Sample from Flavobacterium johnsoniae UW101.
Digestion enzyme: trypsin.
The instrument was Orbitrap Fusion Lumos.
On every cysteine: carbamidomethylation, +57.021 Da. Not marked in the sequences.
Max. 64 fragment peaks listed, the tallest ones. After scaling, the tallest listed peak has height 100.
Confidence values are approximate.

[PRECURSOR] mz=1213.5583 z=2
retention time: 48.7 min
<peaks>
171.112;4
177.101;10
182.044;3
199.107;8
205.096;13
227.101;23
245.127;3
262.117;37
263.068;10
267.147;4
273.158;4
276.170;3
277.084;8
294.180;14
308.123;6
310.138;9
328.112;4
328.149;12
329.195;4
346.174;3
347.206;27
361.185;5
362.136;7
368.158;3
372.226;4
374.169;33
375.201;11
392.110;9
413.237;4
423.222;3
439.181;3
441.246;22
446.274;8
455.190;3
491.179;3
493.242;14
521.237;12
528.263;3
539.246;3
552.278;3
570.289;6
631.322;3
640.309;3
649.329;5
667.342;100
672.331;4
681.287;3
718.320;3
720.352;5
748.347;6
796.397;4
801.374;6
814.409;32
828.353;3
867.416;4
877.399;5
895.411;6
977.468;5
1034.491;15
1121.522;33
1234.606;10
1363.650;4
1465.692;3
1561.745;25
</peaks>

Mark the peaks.
171.112 (GI internal), 177.101 (a2), 199.107 (PT internal), 205.096 (b2), 227.101 (EP internal), 245.127 (FP internal), 262.117 (b3), 263.068 (DM[Oxidation] internal), 276.170 (y2-H2O), 277.084 (M[Oxidation]E internal), 294.180 (y2), 308.123 (SGY internal), 310.138 (EPT-H2O internal), 328.149 (EPT internal), 347.206 (a4), 362.136 (VDM[Oxidation] internal), 368.158 (GYF internal), 374.169 (FPE internal), 375.201 (b4), 392.110 (DM[Oxidation]E internal), 441.246 (y3), 455.190 (SGYF internal), 491.179 (VDM[Oxidation]E internal), 521.237 (FPEF internal), 528.263 (PTEIS internal), 552.278 (y4-H2O), 570.289 (y4), 649.329 (y5-H2O), 667.342 (y5), 672.331 (b7-CH4SO), 718.320 (b7-H2O), 796.397 (y6-H2O), 801.374 (b8-CH4SO), 814.409 (y6), 977.468 (y7), 1034.491 (y8), 1121.522 (y9), 1234.606 (y10), 1363.650 (y11), 1561.745 (y13)

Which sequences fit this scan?
#1 GFGIVDM[Oxidation]EPTEISGYFPEFFK [0.99]

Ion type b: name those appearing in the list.
b2, b3 and b4.

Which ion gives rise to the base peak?
The signal at m/z 667.342 corresponds to y5, namely the last 5 residues (PEFFK), charge 1+.